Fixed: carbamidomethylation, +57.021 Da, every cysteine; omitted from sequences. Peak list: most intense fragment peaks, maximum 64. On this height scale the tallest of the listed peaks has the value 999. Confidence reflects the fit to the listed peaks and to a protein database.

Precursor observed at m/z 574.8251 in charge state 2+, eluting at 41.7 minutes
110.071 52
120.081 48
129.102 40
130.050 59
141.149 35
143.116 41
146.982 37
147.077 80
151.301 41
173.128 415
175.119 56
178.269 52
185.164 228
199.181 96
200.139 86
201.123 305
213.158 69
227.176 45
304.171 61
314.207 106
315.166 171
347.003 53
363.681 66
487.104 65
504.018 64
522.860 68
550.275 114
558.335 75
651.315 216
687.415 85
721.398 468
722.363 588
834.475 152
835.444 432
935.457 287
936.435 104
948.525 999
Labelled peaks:
* 175.119 = y1 +R
* 550.275 = y5
* 651.315 = y6 +T
* 722.363 = y7 +A
* 835.444 = y8 +I
* 948.525 = y9 +I
* 201.123 = b2 +TV
* 314.207 = b3 +I
* 173.128 = a2
* 185.164 = int VI-CO
* 199.181 = int II-CO
* 213.158 = int VI
* 227.176 = int II
Rank 1: TVIIATGAGW(kyn)R (prob. 85%)
Modifications: oxidation to kynurenine on W10
Molecular formula: C51H85N15O15
Monoisotopic mass: 1147.6350 Da
Backbone bonds with an ion: 6 of 10
Protein match: Alkyl hydroperoxide reductase subunit F (ahpF, P66012)
Taxon: Staphylococcus aureus
Order taken from the database: T1-V2, G7-W10

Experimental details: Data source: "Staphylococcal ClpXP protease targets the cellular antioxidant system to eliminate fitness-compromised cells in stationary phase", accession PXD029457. The sample material stems from Staphylococcus aureus. Digest: trypsin. Note that the instrument was Orbitrap Fusion Lumos.